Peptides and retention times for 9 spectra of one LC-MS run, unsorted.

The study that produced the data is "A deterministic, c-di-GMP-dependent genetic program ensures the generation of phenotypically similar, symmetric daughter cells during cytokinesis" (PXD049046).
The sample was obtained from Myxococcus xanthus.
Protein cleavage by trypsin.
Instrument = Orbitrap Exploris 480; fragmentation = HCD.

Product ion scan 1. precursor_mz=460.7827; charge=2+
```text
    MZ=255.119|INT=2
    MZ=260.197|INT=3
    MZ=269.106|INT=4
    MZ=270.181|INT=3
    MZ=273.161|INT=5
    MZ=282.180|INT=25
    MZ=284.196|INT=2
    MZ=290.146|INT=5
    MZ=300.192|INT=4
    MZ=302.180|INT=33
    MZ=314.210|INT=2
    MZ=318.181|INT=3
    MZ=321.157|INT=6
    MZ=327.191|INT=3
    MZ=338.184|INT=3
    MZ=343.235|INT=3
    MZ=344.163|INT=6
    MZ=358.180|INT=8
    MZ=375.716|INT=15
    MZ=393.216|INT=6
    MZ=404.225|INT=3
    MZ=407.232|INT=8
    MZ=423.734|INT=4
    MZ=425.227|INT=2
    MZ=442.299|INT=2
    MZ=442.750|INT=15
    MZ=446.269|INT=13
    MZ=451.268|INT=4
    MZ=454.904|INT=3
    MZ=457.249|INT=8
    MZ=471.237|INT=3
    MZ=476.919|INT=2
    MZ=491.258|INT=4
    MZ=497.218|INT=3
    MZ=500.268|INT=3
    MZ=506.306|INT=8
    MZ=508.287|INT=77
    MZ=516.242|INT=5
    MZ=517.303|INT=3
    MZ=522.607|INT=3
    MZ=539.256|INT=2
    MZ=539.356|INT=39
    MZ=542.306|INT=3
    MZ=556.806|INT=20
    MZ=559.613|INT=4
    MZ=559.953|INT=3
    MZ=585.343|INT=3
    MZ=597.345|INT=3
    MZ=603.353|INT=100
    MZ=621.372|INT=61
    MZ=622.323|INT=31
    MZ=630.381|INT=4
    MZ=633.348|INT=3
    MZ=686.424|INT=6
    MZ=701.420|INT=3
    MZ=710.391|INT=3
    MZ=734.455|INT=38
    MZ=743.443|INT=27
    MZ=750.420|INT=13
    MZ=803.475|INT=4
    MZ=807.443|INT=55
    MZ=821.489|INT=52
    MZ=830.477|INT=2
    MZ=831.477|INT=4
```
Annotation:
338.184	y_2+ +YR
451.268	y_3+ +L
508.287	y_4+ +G
621.372	y_5+ +L
734.455	y_6+ +L
821.489	y_7+ +S
300.192	b_3+ +VSL
321.157	y_2-NH3+
491.258	y_4-NH3+
803.475	y_7-H2O+
282.180	b_3-H2O+
284.196	int. LLG
314.210	int. SLL
Possible sequences:
* VSLLGLYR (99%)
Elution time: 26.8 minutes

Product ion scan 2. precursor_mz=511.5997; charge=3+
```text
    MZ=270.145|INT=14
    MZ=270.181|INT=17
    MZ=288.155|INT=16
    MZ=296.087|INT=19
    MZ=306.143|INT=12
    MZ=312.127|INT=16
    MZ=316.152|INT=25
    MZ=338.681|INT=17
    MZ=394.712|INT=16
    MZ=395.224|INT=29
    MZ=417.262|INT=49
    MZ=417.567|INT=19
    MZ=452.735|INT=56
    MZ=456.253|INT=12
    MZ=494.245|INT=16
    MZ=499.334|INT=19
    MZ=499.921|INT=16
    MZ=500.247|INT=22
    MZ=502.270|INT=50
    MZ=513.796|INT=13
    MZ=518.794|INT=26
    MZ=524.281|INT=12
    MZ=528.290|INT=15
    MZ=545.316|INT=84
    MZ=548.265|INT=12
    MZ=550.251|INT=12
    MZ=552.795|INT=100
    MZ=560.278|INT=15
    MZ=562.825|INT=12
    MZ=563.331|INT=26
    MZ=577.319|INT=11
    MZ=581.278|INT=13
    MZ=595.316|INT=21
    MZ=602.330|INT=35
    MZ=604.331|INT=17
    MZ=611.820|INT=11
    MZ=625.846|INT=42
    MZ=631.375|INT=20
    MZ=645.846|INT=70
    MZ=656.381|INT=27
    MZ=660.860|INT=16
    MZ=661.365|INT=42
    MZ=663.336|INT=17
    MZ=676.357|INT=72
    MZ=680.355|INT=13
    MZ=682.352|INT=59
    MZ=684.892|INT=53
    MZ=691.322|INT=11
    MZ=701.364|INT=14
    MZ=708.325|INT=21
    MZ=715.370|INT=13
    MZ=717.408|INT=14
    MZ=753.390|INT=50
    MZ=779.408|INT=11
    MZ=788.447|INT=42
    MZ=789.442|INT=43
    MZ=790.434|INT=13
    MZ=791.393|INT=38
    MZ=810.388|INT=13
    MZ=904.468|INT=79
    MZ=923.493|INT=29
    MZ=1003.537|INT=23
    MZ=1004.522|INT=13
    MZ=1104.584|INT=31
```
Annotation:
545.316	y_5+
676.357	y_6+ +M
338.681	y_6++
789.442	y_7+ +I
395.224	y_7++
904.468	y_8+ +D
452.735	y_8++
1003.537	y_9+ +V
502.270	y_9++
1104.584	y_10+ +T
552.795	y_10++
602.330	y_11++ +V
645.846	y_12++ +S
528.290	y_5-NH3+
701.364	y_13-NH3++
312.127	b_3-H2O+
270.145	int. SVT-H2O
288.155	int. SVT
316.152	int. TVD
Possible sequences:
* NQSVTVDIMQGGRK (99%)
Elution time: 17.2 minutes

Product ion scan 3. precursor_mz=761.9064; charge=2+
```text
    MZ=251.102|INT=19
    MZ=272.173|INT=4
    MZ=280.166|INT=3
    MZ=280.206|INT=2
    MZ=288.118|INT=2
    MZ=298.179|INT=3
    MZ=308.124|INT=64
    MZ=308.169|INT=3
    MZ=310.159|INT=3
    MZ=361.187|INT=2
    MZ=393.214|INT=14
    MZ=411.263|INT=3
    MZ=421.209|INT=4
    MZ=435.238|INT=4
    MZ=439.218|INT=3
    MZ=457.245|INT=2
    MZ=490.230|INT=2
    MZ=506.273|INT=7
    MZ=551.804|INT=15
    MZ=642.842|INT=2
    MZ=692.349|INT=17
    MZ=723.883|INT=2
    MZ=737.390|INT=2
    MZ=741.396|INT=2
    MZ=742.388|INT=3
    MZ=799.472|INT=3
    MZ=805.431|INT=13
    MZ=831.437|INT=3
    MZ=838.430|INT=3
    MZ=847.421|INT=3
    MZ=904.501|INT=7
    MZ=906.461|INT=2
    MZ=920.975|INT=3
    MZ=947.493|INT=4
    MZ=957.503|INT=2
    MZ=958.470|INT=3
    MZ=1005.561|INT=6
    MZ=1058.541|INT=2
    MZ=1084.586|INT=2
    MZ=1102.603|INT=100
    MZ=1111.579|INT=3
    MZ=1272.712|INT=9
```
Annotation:
272.173	y_2+ +PR
435.238	y_3+ +Y
506.273	y_4+ +A
692.349	y_5+ +W
805.431	y_6+ +L
904.501	y_7+ +V
1005.561	y_8+ +T
1102.603	y_9+ +P
551.804	y_9++
1272.712	y_11+ +GL
251.102	b_2+ +SY
308.124	b_3+ +G
421.209	b_4+ +L
1084.586	y_9-H2O+
393.214	a_4+
411.263	int. LPTV
Possible sequences:
* SYGLPTVLWAYPR (99%)
Elution time: 34.6 minutes

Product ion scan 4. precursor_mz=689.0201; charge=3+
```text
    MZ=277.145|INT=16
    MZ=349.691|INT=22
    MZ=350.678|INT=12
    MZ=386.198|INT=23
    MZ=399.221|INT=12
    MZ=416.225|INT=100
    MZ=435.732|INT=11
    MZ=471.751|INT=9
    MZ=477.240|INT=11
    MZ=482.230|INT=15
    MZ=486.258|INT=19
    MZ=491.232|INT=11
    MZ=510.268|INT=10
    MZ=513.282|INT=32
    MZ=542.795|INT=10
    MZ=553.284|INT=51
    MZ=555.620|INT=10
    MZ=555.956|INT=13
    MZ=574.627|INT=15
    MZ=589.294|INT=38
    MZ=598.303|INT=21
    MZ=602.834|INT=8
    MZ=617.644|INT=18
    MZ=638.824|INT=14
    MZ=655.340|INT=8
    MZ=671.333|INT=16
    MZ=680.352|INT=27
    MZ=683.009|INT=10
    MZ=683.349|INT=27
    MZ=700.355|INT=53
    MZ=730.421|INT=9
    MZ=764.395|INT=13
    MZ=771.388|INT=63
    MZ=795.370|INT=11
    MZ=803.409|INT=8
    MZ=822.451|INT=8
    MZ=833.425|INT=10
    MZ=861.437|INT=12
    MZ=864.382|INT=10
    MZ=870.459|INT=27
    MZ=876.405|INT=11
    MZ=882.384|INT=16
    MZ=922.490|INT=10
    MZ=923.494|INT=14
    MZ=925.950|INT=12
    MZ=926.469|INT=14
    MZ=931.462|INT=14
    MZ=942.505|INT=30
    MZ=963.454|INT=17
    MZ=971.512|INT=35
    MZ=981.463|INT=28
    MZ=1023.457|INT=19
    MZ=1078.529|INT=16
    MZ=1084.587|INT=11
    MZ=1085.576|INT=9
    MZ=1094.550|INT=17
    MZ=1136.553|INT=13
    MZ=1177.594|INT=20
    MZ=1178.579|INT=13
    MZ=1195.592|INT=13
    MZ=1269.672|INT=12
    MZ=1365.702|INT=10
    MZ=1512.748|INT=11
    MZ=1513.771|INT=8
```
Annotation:
416.225	y_4+
553.284	y_5+ +H
277.145	y_5++
700.355	y_6+ +F
350.678	y_6++
771.388	y_7+ +A
386.198	y_7++
870.459	y_8+ +V
435.732	y_8++
971.512	y_9+ +T
486.258	y_9++
1084.587	y_10+ +L
542.795	y_10++
764.395	y_14++
861.437	y_16++ +GH
574.627	y_16+++
925.950	y_17++ +E
617.644	y_17+++
655.340	y_18+++ +L
795.370	b_7+
882.384	b_8+ +S
981.463	b_9+ +V
491.232	b_9++
1094.550	b_10+ +L
1195.592	b_11+ +T
598.303	b_11++
1365.702	b_13+ +VA
683.349	b_13++
1512.748	b_14+ +F
864.382	b_8-H2O+
963.454	b_9-H2O+
482.230	b_9-H2O++
1177.594	b_11-H2O+
1178.579	b_11-NH3+
589.294	b_11-H2O++
638.824	b_12-H2O++
683.009	prec-H2O+++
Possible sequences:
* TLEGHEQSVLTVAFHPSGR (99%)
Elution time: 24.7 minutes

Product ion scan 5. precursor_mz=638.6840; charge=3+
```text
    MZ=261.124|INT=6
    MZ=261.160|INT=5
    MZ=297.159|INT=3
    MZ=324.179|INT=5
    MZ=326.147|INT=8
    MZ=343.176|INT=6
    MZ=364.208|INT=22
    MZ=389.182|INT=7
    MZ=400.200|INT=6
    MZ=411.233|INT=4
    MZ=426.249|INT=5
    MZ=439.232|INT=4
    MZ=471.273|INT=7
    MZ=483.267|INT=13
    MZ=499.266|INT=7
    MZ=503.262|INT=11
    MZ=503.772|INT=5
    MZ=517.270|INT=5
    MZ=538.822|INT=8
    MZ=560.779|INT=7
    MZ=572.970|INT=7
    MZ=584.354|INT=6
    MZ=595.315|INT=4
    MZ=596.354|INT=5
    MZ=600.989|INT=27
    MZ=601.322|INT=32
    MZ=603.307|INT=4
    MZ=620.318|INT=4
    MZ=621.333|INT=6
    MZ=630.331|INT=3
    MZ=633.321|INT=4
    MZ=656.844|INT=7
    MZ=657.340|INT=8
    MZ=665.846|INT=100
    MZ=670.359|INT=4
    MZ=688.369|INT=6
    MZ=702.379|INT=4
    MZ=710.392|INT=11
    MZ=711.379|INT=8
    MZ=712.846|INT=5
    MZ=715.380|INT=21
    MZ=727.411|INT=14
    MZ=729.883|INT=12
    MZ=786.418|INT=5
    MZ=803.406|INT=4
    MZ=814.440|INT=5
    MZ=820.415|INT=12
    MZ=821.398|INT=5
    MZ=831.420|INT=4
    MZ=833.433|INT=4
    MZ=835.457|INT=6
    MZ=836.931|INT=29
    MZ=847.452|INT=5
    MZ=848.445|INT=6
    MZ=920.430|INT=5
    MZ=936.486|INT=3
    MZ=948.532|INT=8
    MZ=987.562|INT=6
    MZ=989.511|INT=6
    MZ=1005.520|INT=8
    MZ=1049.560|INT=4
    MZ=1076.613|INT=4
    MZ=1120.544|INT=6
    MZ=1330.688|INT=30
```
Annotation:
426.249	y_4+
483.267	y_5+ +G
596.354	y_6+ +L
710.392	y_7+ +N
847.452	y_8+ +H
1005.520	y_10+ +GT
503.262	y_10++
1120.544	y_11+ +D
560.779	y_11++
1330.688	y_13+ +PI
665.846	y_13++
715.380	y_14++ +V
836.931	y_16++ +GW
600.989	y_17+++ +K
584.354	b_5+
656.844	y_13-H2O++
657.340	y_13-NH3++
948.532	b_9-H2O+
343.176	int. GWV
471.273	int. KGWV
601.322	y_17+++ iso1
Possible sequences:
* IKGWVPIDGTHNLGPGPR (99%)
Elution time: 23.6 minutes

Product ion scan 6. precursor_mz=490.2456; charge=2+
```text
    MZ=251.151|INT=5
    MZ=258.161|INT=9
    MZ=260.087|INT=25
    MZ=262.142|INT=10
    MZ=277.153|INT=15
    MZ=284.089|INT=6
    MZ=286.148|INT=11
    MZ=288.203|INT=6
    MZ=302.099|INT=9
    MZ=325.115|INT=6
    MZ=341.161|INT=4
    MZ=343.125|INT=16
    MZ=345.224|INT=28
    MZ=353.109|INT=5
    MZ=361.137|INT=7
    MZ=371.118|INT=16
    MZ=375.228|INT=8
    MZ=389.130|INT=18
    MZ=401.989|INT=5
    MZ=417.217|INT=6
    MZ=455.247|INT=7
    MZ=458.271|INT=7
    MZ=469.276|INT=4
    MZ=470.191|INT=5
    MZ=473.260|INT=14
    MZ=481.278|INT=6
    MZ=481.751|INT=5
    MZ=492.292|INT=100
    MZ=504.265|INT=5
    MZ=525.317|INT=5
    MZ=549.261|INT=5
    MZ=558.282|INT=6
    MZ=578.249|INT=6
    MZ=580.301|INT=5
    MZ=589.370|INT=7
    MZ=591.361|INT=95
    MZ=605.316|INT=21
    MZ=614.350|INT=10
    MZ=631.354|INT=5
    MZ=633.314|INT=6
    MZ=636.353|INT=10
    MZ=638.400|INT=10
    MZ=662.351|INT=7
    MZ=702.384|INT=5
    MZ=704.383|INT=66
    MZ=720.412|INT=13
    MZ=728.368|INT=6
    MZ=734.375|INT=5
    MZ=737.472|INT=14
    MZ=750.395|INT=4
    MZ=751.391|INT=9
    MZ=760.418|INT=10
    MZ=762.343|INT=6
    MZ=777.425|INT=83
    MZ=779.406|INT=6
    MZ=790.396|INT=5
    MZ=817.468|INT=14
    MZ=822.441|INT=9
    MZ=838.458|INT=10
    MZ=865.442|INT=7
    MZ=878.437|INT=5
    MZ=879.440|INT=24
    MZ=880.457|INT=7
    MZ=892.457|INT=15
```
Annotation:
345.224	y_3+ +LGR
492.292	y_4+ +F
591.361	y_5+ +V
777.425	y_7+ +GE
892.457	y_8+ +D
260.087	b_3+ +SDG
389.130	b_4+ +E
371.118	b_4-H2O+
470.191	b_5-H2O+
361.137	a_4+
284.089	int. DGE-H2O
302.099	int. DGE
Possible sequences:
* SDGEVFLGR (99%)
Looks chimeric with: YIVTELDK (2+, m/z 490.77): y_2+ 262.142, b_2+ 277.153, y_4+ 504.265, y_5+ 605.316, y_6+ 704.383, y_7+ 817.468
Elution time: 18.2 minutes

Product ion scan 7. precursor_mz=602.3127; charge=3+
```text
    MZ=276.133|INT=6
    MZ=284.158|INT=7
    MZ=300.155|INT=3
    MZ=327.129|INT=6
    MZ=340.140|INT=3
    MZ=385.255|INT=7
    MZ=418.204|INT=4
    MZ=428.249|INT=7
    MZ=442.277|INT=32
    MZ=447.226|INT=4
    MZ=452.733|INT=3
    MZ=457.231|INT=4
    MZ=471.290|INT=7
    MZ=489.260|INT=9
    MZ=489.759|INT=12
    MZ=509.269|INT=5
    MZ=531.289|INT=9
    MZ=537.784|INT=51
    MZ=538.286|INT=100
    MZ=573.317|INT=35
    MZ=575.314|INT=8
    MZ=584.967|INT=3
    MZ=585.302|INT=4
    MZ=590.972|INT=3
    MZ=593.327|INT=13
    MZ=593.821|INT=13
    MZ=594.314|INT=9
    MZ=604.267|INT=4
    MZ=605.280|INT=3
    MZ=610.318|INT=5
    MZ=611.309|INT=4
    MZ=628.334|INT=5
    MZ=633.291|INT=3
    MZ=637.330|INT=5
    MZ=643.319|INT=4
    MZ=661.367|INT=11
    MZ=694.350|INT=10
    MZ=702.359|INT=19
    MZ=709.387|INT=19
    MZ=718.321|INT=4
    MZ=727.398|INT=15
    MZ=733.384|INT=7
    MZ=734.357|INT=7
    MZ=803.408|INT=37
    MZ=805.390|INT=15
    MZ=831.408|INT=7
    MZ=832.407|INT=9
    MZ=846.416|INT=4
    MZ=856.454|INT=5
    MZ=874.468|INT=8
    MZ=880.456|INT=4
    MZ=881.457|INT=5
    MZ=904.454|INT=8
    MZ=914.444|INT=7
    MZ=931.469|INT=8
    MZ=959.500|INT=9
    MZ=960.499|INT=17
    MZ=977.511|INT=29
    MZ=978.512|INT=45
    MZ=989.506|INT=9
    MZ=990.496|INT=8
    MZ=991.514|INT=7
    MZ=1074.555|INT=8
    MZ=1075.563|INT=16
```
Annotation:
385.255	y_3+ +PLR
442.277	y_4+ +G
573.317	y_5+ +M
702.359	y_6+ +E
803.408	y_7+ +T
931.469	y_8+ +Q
300.155	b_3+ +EAV
428.249	b_4+ +K
628.334	b_6+ +AE
727.398	b_7+ +V
874.468	b_8+ +F
914.444	y_8-NH3+
457.231	y_8-H2O++
610.318	b_6-H2O+
611.309	b_6-NH3+
709.387	b_7-H2O+
856.454	b_8-H2O+
447.226	int. AEVF
Possible sequences:
* EAVKAEVFQTEMGPLR (99%)
Looks chimeric with: KPPFFDNLPK (2+, m/z 601.83): y_4+ 471.290, y_6+ 733.384, b_7+ 846.416, y_7+ 880.456, b_8+ 959.500, y_8+ 977.511, y_9+ 1074.555
Elution time: 24.4 minutes

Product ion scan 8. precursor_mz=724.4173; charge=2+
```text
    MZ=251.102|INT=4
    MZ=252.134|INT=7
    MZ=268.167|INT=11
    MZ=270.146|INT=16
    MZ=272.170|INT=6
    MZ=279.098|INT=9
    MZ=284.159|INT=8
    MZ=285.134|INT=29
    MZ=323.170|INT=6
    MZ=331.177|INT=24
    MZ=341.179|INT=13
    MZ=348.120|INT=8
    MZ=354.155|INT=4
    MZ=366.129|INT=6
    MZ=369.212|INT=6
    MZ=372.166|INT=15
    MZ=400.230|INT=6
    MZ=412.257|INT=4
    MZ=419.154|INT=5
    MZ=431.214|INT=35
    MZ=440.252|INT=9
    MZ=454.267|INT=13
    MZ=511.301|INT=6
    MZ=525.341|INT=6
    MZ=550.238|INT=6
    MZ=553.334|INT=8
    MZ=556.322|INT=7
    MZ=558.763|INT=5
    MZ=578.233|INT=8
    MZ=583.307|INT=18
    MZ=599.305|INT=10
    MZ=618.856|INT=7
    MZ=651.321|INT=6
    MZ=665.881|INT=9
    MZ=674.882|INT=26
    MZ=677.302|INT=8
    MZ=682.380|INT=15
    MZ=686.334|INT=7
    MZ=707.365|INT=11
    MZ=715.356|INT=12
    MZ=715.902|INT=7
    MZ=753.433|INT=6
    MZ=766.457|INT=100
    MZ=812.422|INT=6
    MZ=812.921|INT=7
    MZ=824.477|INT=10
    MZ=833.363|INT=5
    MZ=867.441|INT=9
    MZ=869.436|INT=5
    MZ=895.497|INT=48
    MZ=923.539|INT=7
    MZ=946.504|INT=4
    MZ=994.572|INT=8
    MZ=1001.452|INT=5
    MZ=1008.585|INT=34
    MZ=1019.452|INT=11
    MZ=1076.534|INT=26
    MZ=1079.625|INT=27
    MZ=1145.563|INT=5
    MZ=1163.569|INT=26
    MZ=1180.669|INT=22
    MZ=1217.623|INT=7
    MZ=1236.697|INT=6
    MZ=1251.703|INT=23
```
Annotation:
272.170	y_2+ +PR
400.230	y_3+ +Q
556.322	y_5+ +GV
766.457	y_7+ +PL
895.497	y_8+ +E
1008.585	y_9+ +L
1079.625	y_10+ +A
1180.669	y_11+ +T
1251.703	y_12+ +A
674.882	y_13++ +P
268.167	b_3+ +VPA
369.212	b_4+ +T
440.252	b_5+ +A
553.334	b_6+ +L
682.380	b_7+ +E
665.881	y_13-H2O++
412.257	a_5+
525.341	a_6+
715.902	prec-NH3++
252.134	int. PAT-H2O
270.146	int. PAT
341.179	int. PATA
454.267	int. PATAL
583.307	int. PATALE
Possible sequences:
* VPATALEPLGVQPR (99%)
Elution time: 23.3 minutes

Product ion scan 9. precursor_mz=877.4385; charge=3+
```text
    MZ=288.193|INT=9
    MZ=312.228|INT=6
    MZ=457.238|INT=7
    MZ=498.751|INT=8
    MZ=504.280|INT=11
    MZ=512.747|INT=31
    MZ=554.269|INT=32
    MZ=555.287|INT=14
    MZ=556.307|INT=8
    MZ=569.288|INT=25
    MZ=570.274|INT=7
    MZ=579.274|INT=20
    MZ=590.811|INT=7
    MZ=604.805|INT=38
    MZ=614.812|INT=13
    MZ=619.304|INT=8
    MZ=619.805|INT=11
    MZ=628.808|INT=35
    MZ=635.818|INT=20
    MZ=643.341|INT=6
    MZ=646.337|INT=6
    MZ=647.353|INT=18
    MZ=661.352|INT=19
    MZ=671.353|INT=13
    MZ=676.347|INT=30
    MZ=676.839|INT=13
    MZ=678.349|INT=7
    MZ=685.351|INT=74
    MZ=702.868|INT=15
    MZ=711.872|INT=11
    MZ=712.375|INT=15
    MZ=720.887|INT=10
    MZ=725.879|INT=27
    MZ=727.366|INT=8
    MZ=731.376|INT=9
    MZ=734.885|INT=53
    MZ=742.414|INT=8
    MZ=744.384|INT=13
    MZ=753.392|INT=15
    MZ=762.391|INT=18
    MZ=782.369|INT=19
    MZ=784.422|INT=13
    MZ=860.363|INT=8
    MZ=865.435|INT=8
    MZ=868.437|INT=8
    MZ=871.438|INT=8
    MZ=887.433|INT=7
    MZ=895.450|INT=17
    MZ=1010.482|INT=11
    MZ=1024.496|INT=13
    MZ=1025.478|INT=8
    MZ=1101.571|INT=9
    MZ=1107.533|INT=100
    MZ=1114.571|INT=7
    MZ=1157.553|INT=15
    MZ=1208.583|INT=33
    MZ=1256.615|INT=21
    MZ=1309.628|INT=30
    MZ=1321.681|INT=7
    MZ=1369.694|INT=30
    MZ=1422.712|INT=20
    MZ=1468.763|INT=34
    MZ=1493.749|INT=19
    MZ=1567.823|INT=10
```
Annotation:
504.280	y_4+
619.304	y_5+ +D
782.369	y_6+ +Y
895.450	y_7+ +I
1010.482	y_8+ +D
1107.533	y_9+ +P
554.269	y_9++
1309.628	y_11+ +TT
1493.749	y_13+ +AL
1114.571	y_20++
887.433	b_8+
1024.496	b_9+ +H
512.747	b_9++
569.288	b_10++ +L
604.805	b_11++ +A
1321.681	b_12+ +L
661.352	b_12++
711.872	b_13++ +T
762.391	b_14++ +T
868.437	b_16++ +PD
702.868	b_13-H2O++
753.392	b_14-H2O++
871.438	prec-H2O+++
712.375	b_13++ iso1
Possible sequences:
* (-17.03)-QYKGEGIQHLALTTPDIYDTVER (99%)
Elution time: 29.0 minutes